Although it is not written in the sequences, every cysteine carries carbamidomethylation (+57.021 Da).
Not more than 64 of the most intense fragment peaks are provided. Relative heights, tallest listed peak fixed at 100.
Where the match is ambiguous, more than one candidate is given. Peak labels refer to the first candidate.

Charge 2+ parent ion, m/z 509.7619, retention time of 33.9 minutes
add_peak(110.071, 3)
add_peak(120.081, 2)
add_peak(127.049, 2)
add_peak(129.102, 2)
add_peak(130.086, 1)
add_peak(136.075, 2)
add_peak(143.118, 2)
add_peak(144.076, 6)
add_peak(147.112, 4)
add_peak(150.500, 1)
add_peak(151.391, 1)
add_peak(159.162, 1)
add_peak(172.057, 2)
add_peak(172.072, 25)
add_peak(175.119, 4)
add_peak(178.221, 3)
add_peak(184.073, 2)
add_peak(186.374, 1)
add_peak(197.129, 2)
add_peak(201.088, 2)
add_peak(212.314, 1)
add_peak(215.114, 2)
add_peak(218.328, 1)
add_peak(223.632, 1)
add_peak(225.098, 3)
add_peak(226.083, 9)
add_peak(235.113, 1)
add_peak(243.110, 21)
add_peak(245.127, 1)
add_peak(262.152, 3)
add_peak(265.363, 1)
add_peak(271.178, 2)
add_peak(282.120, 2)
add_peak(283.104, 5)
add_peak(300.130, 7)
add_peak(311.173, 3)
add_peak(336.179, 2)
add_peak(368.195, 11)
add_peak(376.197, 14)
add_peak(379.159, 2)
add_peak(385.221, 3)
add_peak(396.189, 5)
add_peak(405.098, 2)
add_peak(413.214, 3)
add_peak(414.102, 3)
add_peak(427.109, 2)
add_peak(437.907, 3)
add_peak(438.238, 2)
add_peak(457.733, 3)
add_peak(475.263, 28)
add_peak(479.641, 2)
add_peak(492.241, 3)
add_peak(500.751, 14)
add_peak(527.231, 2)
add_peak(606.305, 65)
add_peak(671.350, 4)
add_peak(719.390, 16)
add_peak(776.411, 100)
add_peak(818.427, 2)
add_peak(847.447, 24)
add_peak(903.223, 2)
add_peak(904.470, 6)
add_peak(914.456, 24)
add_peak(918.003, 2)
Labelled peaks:
y1 +R 175.119
y2 +S 262.152
y3 +N 376.197
y4 +V 475.263
y5 +M 606.305
y6 +L 719.390
y7 +G 776.411
y8 +A 847.447
y9 +G 904.470
b2 +NG 172.072
b3 +A 243.110
b4 +G 300.130
b5 +L 413.214
y2-NH3 245.127
b3-H2O 225.098
b3-NH3 226.083
b4-H2O 282.120
b4-NH3 283.104
b5-NH3 396.189
b6-NH3 527.231
a2 144.076
a3 215.114
a5 385.221
parent-H2O(2+) 500.751
What it could be:
- NGAGLMVNSR [confident]
Elemental formula: C40H71N15O14S
Monoisotopic mass: 1017.5026 Da
Precursor mass error: +6.6 ppm
Share of listed intensity explained: 76%
Backbone bonds with an ion: 9 of 9
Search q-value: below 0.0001
From protein: Neuroendocrine convertase 1 (Pcsk1, P63239)
Taxon: Mus musculus
Residues whose order the peaks leave open: none

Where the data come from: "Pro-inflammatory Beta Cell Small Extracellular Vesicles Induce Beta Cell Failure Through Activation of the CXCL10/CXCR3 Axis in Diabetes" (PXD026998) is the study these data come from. The specimen is from Mus musculus. The proteins had been digested by trypsin. Peptides were fragmented with HCD and the spectra were recorded on Orbitrap Fusion Lumos.